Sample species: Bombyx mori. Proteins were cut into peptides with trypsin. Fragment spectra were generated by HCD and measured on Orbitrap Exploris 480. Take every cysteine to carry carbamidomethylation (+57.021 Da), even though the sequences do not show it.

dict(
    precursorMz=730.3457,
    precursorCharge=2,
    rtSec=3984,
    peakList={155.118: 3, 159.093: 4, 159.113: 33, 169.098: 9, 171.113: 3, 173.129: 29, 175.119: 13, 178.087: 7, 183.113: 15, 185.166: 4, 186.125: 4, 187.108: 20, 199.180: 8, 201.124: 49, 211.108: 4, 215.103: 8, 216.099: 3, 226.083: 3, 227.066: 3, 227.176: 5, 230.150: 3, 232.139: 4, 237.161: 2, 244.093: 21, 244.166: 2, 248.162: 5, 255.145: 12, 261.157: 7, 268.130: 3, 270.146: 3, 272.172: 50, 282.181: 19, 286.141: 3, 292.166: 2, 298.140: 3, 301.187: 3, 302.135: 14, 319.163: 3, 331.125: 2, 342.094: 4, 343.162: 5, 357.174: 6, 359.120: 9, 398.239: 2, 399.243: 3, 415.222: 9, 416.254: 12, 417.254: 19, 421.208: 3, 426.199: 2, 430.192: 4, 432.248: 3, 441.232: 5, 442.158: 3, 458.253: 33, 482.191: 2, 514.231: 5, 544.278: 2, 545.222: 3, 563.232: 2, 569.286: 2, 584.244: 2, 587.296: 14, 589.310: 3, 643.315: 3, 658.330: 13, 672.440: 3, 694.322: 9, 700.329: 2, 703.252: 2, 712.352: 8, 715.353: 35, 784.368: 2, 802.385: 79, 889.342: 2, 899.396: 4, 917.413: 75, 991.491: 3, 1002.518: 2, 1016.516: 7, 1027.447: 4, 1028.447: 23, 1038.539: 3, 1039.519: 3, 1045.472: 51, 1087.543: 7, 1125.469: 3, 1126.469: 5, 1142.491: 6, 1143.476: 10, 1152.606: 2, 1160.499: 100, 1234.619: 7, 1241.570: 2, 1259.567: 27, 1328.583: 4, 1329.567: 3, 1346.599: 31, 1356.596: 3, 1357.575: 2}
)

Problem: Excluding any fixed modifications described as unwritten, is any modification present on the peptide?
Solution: No modification to report.

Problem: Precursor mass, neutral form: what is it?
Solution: It comes to 1458.677 Da, via (m/z − 1.00728) × 2.

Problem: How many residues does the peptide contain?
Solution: It has 13 residues.

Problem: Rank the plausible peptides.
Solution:
* ISVDQDSGAEWPR - 0.99

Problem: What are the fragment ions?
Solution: 1160.50 -> y10 | 802.39 -> y7 | 917.41 -> y8 | 1045.47 -> y9 | 272.17 -> y2 | 201.12 -> b2 | 715.35 -> y6 | 458.25 -> y3 | 159.11 -> int SV-CO | 1346.60 -> y12 | 173.13 -> a2 | 1259.57 -> y11 | 1028.45 -> y9-NH3 | 244.09 -> int DQ | 187.11 -> int SV | 282.18 -> b3-H2O | 183.11 -> b2-H2O | 587.30 -> y4 | 302.14 -> int SVD | 175.12 -> y1 | 658.33 -> y5 | 255.15 -> y2-NH3 | 1143.48 -> y10-NH3 | 415.22 -> b4 | 169.10 -> int SV-H2O | 359.12 -> int DQD | 215.10 -> int VD | 1142.49 -> y10-H2O | 514.23 -> y9-H2O^2+ | 343.16 -> int VDQ | 430.19 -> int SVDQ | 1328.58 -> y12-H2O | 159.09 -> immonium W | 899.40 -> y8-H2O | 1329.57 -> y12-NH3 | 216.10 -> int SGA | 331.13 -> int QDS | 784.37 -> y7-H2O | 569.29 -> y4-H2O

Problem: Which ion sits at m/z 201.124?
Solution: The peak at m/z 201.124 is assigned to b2, which represents the first 2 residues (IS), charge 1+.